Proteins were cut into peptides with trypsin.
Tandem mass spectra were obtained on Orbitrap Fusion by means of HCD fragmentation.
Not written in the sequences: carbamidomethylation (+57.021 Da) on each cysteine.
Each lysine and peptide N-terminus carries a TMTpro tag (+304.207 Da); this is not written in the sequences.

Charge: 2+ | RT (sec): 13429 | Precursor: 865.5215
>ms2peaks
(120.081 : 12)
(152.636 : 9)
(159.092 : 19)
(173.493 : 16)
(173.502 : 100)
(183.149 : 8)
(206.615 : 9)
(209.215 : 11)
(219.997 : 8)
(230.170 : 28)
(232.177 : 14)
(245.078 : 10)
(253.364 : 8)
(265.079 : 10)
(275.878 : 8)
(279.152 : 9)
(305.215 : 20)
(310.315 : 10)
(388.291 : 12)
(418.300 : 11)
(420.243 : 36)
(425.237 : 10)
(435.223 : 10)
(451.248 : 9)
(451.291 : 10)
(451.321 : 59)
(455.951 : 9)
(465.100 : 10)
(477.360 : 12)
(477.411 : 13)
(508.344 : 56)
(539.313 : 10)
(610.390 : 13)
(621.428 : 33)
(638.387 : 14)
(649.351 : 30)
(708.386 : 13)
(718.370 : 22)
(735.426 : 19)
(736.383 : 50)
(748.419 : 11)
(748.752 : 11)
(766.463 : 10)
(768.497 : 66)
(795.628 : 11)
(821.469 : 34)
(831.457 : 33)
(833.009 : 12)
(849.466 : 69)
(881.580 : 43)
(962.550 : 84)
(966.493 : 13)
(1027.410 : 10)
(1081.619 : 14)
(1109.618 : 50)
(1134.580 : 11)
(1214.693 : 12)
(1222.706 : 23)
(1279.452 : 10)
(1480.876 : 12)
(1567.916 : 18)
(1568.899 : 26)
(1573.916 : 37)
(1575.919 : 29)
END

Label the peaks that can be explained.
b6 962.550 | b5 849.466 | y4 768.497 | y1 451.321 | y2 508.344 | b7 1109.618 | y5 881.580 | a5 821.469 | y3 621.428 | b5-H2O 831.457 | b8 1222.706 | cleaved tag 305.215 | a7 1081.619 | Imm-F 120.081

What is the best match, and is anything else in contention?
#1 TNLESLFLGK (90%)
#2 TNELSLFLGK (5%)
The order of two neighbouring residues is in doubt.

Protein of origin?
Protein phosphatase 1 regulatory subunit 7 (Ppp1r7, Q3UM45), residues 209 to 218.

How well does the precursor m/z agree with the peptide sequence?
From the calculated m/z, 865.5208, an error of +0.8 ppm follows.

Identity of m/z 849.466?
m/z 849.466 is due to b5, that is, the first 5 residues (TNLES), charge 1+.